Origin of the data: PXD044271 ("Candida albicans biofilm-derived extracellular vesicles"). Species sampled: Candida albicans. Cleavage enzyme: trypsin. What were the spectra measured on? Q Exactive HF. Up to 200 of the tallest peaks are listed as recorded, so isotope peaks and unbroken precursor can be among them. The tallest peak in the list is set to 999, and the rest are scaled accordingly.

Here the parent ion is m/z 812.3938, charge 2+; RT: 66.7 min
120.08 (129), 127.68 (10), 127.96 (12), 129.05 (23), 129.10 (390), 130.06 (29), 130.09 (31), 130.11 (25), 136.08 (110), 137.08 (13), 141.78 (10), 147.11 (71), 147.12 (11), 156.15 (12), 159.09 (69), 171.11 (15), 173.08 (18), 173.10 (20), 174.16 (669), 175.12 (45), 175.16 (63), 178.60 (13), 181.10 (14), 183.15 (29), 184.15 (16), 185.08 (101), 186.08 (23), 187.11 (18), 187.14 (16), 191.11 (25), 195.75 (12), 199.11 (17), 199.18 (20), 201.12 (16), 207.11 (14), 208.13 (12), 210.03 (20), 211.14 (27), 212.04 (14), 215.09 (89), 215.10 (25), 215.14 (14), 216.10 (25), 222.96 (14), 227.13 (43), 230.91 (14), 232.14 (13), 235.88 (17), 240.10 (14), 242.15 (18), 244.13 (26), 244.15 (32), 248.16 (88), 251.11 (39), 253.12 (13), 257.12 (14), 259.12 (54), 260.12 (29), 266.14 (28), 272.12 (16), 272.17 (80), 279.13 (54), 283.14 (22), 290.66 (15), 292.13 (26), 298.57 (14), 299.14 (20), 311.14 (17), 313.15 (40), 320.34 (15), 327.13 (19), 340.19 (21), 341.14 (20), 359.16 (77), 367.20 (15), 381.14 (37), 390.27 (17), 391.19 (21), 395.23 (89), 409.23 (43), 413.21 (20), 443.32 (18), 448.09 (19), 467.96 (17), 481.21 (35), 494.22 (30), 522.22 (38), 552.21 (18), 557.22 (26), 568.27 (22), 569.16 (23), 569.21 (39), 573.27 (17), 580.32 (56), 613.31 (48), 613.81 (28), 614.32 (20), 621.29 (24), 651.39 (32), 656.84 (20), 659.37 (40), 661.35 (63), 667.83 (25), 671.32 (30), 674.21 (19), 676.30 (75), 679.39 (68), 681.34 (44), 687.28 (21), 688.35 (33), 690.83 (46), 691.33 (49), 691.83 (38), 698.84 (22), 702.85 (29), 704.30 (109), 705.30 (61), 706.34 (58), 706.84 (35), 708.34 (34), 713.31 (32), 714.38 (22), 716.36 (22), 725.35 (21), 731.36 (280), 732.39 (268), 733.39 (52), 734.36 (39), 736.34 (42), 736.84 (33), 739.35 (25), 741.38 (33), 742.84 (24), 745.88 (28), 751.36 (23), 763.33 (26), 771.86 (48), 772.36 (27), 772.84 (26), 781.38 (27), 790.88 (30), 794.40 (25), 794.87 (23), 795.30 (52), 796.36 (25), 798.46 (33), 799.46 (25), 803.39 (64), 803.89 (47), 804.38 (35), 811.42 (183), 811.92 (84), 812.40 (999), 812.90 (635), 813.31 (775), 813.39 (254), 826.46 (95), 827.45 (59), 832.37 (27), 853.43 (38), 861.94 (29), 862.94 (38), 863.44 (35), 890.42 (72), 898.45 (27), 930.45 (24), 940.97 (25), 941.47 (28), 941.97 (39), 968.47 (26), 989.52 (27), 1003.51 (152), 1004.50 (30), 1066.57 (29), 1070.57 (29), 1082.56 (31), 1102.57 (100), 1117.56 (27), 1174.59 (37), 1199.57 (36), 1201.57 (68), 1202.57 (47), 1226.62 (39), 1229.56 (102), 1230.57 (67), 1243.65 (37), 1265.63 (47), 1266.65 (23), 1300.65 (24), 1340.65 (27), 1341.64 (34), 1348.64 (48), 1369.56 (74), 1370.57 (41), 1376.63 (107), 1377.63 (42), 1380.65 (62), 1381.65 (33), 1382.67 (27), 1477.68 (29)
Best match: SGVDYVIESTGVFTK plus a sodium ion in place of a proton (+21.982 Da), site not determined
Confidence in the match: high
Next best: none found
Source protein: Glyceraldehyde-3-phosphate dehydrogenase (TDH3, Q5ADM7)
Species: Candida albicans
Precursor neutral mass: 1622.773 Da
Ions assigned: imm(F) at 120.08; y1-H2O at 129.10; y1-NH3 at 130.09; y1-H2O iso1 at 130.11; imm(Y) at 136.08; imm(Y) iso1 at 137.08; y1 at 147.11; b3 at 244.13; y2 at 248.16; int GVD at 272.12; b4-H2O at 341.14; b4 at 359.16; y3 at 395.23; a5 at 494.22; b5 at 522.22; b6 at 621.29; b7-H2O at 716.36; y13-H2O++ at 731.36; precursor-H2O++ at 803.39; precursor-H2O++ iso1 at 803.89; precursor++ at 812.40; precursor++ iso1 at 812.90; precursor++ iso2 at 813.39; y8 at 890.42; y9 at 1003.51; y9 iso1 at 1004.50; y10 at 1102.57; a12 at 1201.57; a12 iso1 at 1202.57; b12 at 1229.56; b12 iso1 at 1230.57; y11 at 1265.63; a13 at 1348.64; b13 at 1376.63; b13 iso1 at 1377.63; y12 at 1380.65; y12 iso1 at 1381.65; b14 at 1477.68